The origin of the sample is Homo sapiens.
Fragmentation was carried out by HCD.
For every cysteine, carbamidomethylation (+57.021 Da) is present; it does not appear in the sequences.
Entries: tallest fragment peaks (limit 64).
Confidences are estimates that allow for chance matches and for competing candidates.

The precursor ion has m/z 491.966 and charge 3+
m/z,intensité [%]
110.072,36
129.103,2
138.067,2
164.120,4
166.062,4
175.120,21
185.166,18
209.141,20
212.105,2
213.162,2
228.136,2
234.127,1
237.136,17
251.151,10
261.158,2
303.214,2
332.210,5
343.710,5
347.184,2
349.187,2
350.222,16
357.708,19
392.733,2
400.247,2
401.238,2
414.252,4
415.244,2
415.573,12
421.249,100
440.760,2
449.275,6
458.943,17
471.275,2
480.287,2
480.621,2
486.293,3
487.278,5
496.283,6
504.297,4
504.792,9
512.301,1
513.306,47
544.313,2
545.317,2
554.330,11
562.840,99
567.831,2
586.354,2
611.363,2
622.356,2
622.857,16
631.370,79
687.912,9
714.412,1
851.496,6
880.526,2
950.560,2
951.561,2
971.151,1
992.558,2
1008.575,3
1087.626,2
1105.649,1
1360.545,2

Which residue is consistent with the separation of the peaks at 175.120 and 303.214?
Gap: 128.094 | Match: lysine (K) | Residue mass: 128.095

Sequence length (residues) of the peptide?
Its length is 12 residues.

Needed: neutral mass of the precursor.
It comes to 1472.876 Da, via (m/z − 1.00728) × 3.

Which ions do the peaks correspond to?
y10+++ (421.249); y9++ (562.840); y10++ (631.370); y8++ (513.306); H immonium (110.072); y1 (175.120); HV-CO internal (209.141); a2 (185.166); HV internal (237.136); y11+++ (458.943); b3 (350.222); y10-NH3++ (622.857); y9-NH3++ (554.330); LH internal (251.151); y8-NH3++ (504.792); y11++ (687.912); y7++ (449.275); b3-H2O (332.210); y8-NH3 (1008.575); precursor-NH3+++ (486.293); y6++ (392.733); VQ internal (228.136); y7-NH3 (880.526); PN internal (212.105); y7-NH3++ (440.760); b2 (213.162); y2 (303.214); QLNR internal (512.301)

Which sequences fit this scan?
VLHVQLNRPNKR
Estimated probability: 99%